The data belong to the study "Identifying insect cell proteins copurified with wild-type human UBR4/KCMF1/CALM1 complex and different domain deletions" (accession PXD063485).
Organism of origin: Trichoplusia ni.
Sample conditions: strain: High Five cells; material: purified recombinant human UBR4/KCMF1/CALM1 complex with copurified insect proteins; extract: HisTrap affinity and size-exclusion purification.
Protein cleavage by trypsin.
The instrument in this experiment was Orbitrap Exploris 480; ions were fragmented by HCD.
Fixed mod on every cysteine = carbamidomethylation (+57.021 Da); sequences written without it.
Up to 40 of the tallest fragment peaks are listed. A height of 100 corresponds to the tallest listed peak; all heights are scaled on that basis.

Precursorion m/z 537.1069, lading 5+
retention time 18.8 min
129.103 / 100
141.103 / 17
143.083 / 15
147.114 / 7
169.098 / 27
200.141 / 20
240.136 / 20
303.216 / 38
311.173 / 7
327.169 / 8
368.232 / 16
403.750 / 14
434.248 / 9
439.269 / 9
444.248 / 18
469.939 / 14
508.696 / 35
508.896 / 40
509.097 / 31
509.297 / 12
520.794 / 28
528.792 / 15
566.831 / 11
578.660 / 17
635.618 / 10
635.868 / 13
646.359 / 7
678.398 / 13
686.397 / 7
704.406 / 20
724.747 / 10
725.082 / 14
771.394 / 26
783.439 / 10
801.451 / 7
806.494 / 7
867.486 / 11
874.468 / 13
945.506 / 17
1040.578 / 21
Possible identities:
  AAPAAKPAAAKPASAPAAKPAASAAKPAEK 90%
Chemical formula: C119H201N35O35
Theoretical neutral mass: 2680.5024 Da
Precursor mass error: -1.6 ppm
Source protein: 60S ribosomal protein L23a (LOC113507000, A0A7E5WZK0)
Measured neutral mass: 2680.498 Da
Residues the ladder does not order: A5-K6, P7-A8, A9-K11, P12-A13, S14-A15, A17-K19, P20-A22, S23-K26, P27-E29
Labelled peaks:
129.103 / 100 = y1-H2O
141.103 / 17 = n/a
143.083 / 15 = b2
147.114 / 7 = y1
169.098 / 27 = n/a
200.141 / 20 = n/a
240.136 / 20 = b3
303.216 / 38 = n/a
311.173 / 7 = b4
327.169 / 8 = internal PASA
368.232 / 16 = internal PAAK
403.750 / 14 = n/a
434.248 / 9 = n/a
439.269 / 9 = internal PAAAK
444.248 / 18 = y4
469.939 / 14 = y15+++
508.696 / 35 = y28^5
508.896 / 40 = y28^5 isotope
509.097 / 31 = y28^5 2nd isotope
509.297 / 12 = y28^5 3rd isotope
520.794 / 28 = y11++
528.792 / 15 = n/a
566.831 / 11 = n/a
578.660 / 17 = y19+++
635.618 / 10 = n/a
635.868 / 13 = n/a
646.359 / 7 = n/a
678.398 / 13 = b8
686.397 / 7 = b16++
704.406 / 20 = y15++
724.747 / 10 = y24+++
725.082 / 14 = y24+++ isotope
771.394 / 26 = n/a
783.439 / 10 = y17++
801.451 / 7 = y8
806.494 / 7 = n/a
867.486 / 11 = y19++
874.468 / 13 = n/a
945.506 / 17 = n/a
1040.578 / 21 = y11